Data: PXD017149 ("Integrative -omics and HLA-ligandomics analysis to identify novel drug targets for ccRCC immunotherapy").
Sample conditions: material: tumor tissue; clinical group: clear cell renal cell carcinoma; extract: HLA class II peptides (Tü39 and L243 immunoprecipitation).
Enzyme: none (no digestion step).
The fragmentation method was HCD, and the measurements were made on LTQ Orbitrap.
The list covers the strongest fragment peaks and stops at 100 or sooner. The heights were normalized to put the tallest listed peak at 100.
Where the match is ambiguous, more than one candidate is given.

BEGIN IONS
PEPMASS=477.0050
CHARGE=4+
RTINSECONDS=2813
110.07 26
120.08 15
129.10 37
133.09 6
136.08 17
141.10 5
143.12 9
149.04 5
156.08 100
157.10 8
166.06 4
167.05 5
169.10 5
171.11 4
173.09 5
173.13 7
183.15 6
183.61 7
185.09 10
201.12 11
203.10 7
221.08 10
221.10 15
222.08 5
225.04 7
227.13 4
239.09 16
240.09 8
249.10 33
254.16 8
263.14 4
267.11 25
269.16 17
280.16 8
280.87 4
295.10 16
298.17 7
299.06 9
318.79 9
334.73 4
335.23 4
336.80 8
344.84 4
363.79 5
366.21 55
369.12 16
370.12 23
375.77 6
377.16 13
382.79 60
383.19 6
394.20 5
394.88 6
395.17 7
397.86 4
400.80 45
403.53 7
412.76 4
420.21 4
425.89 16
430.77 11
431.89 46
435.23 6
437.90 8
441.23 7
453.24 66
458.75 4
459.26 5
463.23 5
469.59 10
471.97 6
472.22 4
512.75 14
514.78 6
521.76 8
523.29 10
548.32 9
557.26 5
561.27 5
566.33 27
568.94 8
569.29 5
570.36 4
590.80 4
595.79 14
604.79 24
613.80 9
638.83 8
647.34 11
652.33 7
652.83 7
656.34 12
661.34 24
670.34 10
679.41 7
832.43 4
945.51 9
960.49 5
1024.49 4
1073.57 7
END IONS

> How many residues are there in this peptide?
The peptide has 16 residues.

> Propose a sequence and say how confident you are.
EHQSFRKEPSLLSPLH
Confidence: 0.99

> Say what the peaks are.
- 156.08: y1
- 269.16: y2
- 366.21: y3
- 183.61: y3++
- 453.24: y4
- 227.13: y4++
- 566.33: y5
- 679.41: y6
- 267.11: b2
- 395.17: b3
- 521.76: b8++
- 613.80: b10++
- 670.34: b11++
- 435.23: y4-H2O
- 548.32: y5-H2O
- 249.10: b2-H2O
- 377.16: b3-H2O
- 1024.49: b8-H2O
- 512.75: b8-H2O++
- 561.27: b9-H2O++
- 604.79: b10-H2O++
- 661.34: b11-H2O++
- 157.10: int PS-CO
- 173.13: int SL-CO
- 185.09: int PS
- 201.12: int SL
- 280.16: int PSL-H2O
- 298.17: int PSL
- 110.07: imm H
- 120.08: imm F